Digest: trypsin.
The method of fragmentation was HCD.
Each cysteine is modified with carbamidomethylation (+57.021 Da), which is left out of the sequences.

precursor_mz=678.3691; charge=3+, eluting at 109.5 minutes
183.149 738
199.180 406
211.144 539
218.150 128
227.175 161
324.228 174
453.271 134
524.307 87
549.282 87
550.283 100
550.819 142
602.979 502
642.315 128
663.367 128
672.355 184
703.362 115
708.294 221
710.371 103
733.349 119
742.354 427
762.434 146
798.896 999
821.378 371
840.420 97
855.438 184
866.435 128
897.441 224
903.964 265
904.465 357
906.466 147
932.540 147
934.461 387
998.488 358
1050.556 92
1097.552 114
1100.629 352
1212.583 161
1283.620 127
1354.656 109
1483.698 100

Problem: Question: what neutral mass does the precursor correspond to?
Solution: Computed: 2032.085 Da. Method: (m/z − 1.00728) × 3.

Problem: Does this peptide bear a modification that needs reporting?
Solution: No, there is none to report.

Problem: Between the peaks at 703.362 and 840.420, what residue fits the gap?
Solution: Difference 137.058, in line with histidine (H) (residue mass 137.059).

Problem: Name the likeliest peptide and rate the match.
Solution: LLPIIEAADVTGHDAAEVAK, 0.99

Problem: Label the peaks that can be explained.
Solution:
218.150 y2
703.362 y7
840.420 y8
897.441 y9
998.488 y10
1097.552 y11
549.282 y11(2+)
1212.583 y12
1283.620 y13
642.315 y13(2+)
1354.656 y14
1483.698 y15
742.354 y15(2+)
798.896 y16(2+)
855.438 y17(2+)
903.964 y18(2+)
602.979 y18(3+)
227.175 b2
324.228 b3
733.349 y15-H2O(2+)
199.180 a2
183.149 internal LP-CO
211.144 internal LP
453.271 internal PIIE
524.307 internal PIIEA
904.465 y18(2+)+i